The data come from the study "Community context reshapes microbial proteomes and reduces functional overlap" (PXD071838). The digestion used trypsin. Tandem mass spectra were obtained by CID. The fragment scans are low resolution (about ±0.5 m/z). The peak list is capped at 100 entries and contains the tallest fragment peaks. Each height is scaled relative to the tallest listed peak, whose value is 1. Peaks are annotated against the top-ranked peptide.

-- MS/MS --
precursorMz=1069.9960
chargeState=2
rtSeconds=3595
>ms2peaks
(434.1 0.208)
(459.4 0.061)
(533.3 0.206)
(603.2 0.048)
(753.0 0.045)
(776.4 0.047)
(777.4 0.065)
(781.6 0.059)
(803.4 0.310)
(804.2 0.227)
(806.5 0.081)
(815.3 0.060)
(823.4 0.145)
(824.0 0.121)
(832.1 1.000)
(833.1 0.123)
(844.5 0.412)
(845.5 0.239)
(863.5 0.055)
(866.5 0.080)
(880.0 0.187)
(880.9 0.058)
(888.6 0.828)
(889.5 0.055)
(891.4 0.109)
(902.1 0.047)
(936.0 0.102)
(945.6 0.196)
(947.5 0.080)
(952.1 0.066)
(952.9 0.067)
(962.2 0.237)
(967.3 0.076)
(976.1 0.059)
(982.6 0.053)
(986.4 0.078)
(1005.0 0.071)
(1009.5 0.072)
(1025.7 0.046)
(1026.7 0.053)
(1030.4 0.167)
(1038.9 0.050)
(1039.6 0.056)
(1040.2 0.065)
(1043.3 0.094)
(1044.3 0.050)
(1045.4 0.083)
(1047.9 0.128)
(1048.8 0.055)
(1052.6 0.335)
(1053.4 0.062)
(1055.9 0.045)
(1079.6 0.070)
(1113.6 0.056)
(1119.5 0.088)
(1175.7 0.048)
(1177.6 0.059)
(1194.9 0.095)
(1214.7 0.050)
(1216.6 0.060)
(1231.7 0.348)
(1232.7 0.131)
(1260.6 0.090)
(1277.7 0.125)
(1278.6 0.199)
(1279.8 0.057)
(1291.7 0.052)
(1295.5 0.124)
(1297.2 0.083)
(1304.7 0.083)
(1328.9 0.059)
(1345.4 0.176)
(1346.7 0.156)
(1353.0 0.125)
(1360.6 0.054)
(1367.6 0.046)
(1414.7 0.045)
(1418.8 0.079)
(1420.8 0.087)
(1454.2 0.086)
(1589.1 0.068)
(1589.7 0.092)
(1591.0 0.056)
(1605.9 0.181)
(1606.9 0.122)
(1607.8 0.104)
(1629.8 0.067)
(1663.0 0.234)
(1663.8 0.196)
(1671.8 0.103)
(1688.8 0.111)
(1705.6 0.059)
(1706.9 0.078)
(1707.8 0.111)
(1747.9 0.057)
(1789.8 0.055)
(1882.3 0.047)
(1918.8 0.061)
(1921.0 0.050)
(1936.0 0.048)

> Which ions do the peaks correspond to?
832.1 [y16 2+]; 888.6 [y17 2+]; 844.5 [y8]; 1231.7 [y12]; 803.4 [y15 2+]; 845.5 [y8 isotope]; 962.2 [y18 2+]; 1663.0 [y16]; 434.1 [y4]; 533.3 [y5]; 1278.6 [b12-NH3]; 945.6 [y9]; 1605.9 [y15]; 1345.4 [y13]; 1232.7 [y12 isotope]; 1277.7 [b12-H2O]; 1295.5 [b12]; 1688.8 [b16-NH3]; 891.4 [b8-NH3]; 1589.7 [b15-NH3]; 947.5 [b9-H2O]; 1079.6 [b10]; 1918.8 [b18-NH3]; 459.4 [b4-H2O]; 1177.6 [b11-NH3]; 1279.8 [b12-NH3 isotope]; 1789.8 [b17-NH3]; 1214.7 [y12-NH3]; 1936.0 [b18]; 603.2 [a6]; 776.4 [b7-H2O]

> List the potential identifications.
ESFLGPYNGNDTPDVVTEGK (almost certain, 99%)

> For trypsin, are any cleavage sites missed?
No.

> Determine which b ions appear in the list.
b10, b12 and b18.

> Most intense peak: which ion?
Peak at m/z 832.1, assigned y16 2+: the last 16 residues (GPYNGNDTPDVVTEGK), charge 2+.